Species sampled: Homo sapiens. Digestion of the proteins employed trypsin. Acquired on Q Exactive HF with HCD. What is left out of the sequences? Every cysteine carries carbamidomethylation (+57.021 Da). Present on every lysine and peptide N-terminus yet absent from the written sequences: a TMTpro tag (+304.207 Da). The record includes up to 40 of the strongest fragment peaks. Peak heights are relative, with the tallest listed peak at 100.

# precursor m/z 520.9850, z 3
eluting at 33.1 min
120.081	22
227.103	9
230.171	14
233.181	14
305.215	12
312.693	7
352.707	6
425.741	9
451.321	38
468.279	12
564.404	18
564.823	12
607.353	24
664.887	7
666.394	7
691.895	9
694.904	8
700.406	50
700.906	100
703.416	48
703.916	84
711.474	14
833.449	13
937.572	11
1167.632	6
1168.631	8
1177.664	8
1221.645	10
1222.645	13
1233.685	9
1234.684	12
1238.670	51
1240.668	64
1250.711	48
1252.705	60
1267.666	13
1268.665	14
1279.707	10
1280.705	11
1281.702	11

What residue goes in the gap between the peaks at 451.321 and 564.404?
The peaks are 113.083 apart, matching leucine or isoleucine (L/I) with residue mass 113.084.

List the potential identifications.
  YRPEFLK, probability 99%

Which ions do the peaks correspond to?
* 120.081 = imm. F
* 305.215 = cleaved tag
* 312.693 = b2++
* 352.707 = b3-NH3++
* 425.741 = b4++
* 451.321 = y1
* 468.279 = b1
* 564.404 = y2
* 607.353 = b2-NH3
* 703.416 = b3-H2O
* 711.474 = y3
* 833.449 = b4-NH3
* 937.572 = y5

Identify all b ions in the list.
b1, b2 and b4.